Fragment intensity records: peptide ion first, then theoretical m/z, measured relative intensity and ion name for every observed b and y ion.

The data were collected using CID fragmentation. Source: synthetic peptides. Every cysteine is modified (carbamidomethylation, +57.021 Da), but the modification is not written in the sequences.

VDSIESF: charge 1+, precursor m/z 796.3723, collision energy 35
    (253.118,3) "y2"
    (302.135,11) "b3"
    (382.161,22) "y3"
    (415.219,20) "b4"
    (495.245,8) "y4"
    (544.261,100) "b5"
    (582.277,16) "y5"
    (631.293,76) "b6"
    (697.304,3) "y6"

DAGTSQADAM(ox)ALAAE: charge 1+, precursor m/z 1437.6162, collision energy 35
    (474.256,2) "y5"
    (560.231,1) "b6"
    (621.291,3) "y6"
    (631.268,5) "b7"
    (692.328,4) "y7"
    (746.295,3) "b8"
    (807.355,1) "y8"
    (817.332,7) "b9"
    (878.392,4) "y9"
    (964.368,13) "b10"
    (1006.451,3) "y10"
    (1035.405,23) "b11"
    (1093.483,6) "y11"
    (1148.489,76) "b12"
    (1194.531,2) "y12"
    (1219.526,83) "b13"
    (1251.552,8) "y13"
    (1290.563,100) "b14"
    (1322.589,2) "y14"

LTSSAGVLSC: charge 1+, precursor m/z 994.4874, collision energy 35
    (379.165,9) "y3"
    (460.240,9) "b5"
    (517.262,8) "b6"
    (535.254,14) "y5"
    (606.292,19) "y6"
    (616.330,54) "b7"
    (693.324,100) "y7"
    (729.414,65) "b8"
    (780.356,85) "y8"
    (816.446,68) "b9"
    (881.403,2) "y9"

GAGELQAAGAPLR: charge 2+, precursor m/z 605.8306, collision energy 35
    (175.119,2) "y1"
    (288.203,2) "y2"
    (315.130,9) "b4"
    (328.198,2) "y7 2+"
    (385.256,93) "y3"
    (392.227,3) "y8 2+"
    (428.214,18) "b5"
    (448.769,3) "y9 2+"
    (456.293,34) "y4"
    (513.314,100) "y5"
    (541.801,32) "y11 2+"
    (556.273,18) "b6"
    (577.320,8) "y12 2+"
    (584.352,58) "y6"
    (627.310,21) "b7"
    (655.389,52) "y7"
    (698.347,54) "b8"
    (755.368,17) "b9"
    (783.447,48) "y8"
    (826.405,54) "b10"
    (896.531,22) "y9"
    (923.458,2) "b11"
    (1025.574,3) "y10"
    (1036.542,8) "b12"
    (1082.595,2) "y11"

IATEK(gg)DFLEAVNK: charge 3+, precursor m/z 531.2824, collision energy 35
    (185.128,15) "b2"
    (216.134,1) "y4 2+"
    (261.156,15) "y2"
    (280.656,5) "y5 2+"
    (286.176,6) "b3"
    (329.182,3) "b5 2+"
    (337.198,11) "y6 2+"
    (360.224,18) "y3"
    (386.695,5) "b6 2+"
    (410.732,12) "y7 2+"
    (415.219,6) "b4"
    (431.261,43) "y4"
    (460.230,18) "b7 2+"
    (468.245,6) "y8 2+"
    (516.772,37) "b8 2+"
    (560.304,81) "y5"
    (581.293,12) "b9 2+"
    (589.314,20) "y9 2+"
    (616.812,12) "b10 2+"
    (653.836,8) "y10 2+"
    (657.357,19) "b5"
    (666.346,10) "b11 2+"
    (673.388,34) "y6"
    (704.359,100) "y11 2+"
    (723.367,22) "b12 2+"
    (739.878,39) "y12 2+"
    (772.384,3) "b6"
    (820.456,7) "y7"
    (919.452,8) "b7"
    (935.483,2) "y8"
    (1032.536,2) "b8"

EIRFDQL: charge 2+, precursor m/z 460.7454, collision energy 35
    (132.102,5) "y1"
    (243.134,18) "b2"
    (260.160,10) "y2"
    (331.169,7) "b5 2+"
    (339.682,6) "y5 2+"
    (375.187,9) "y3"
    (395.198,100) "b6 2+"
    (396.224,9) "y6 2+"
    (399.235,10) "b3"
    (522.256,5) "y4"
    (546.303,7) "b4"
    (661.330,22) "b5"
    (678.357,16) "y5"
    (789.389,30) "b6"
    (791.441,4) "y6"

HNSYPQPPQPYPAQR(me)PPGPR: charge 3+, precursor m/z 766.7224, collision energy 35
    (252.109,7) "b2"
    (339.141,1) "b3"
    (495.286,2) "y9 2+"
    (502.204,8) "b4"
    (523.299,3) "y5"
    (525.244,2) "b9 2+"
    (599.257,2) "b5"
    (625.344,5) "y11 2+"
    (693.415,1) "y6"
    (727.316,8) "b6"
    (737.899,4) "y13 2+"
    (739.347,3) "b13 2+"
    (786.426,29) "y14 2+"
    (850.455,2) "y15 2+"
    (888.434,1) "b15 2+"
    (898.981,100) "y16 2+"
    (980.513,22) "y17 2+"
    (1024.029,51) "y18 2+"
    (1049.480,2) "b9"
    (1081.051,25) "y19 2+"

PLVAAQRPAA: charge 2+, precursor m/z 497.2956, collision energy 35
    (211.144,51) "b2"
    (258.145,11) "y3"
    (310.213,36) "b3"
    (368.727,4) "b7 2+"
    (381.250,20) "b4"
    (392.227,6) "y8 2+"
    (414.246,20) "y4"
    (417.253,5) "b8 2+"
    (448.769,2) "y9 2+"
    (452.287,34) "b5"
    (542.305,35) "y5"
    (580.345,9) "b6"
    (613.342,56) "y6"
    (684.379,97) "y7"
    (736.446,24) "b7"
    (783.447,100) "y8"
    (896.531,7) "y9"

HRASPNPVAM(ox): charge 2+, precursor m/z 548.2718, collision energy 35
    (166.053,21) "y1"
    (237.090,24) "y2"
    (275.148,1) "b5 2+"
    (294.167,8) "b2"
    (332.170,3) "b6 2+"
    (336.159,3) "y3"
    (365.204,4) "b3"
    (380.696,12) "b7 2+"
    (430.230,28) "b8 2+"
    (433.212,32) "y4"
    (452.236,14) "b4"
    (465.749,100) "b9 2+"
    (644.307,8) "y6"
    (663.332,35) "b6"
    (731.339,3) "y7"
    (760.385,1) "b7"
    (802.376,11) "y8"
    (859.453,40) "b8"
    (930.490,25) "b9"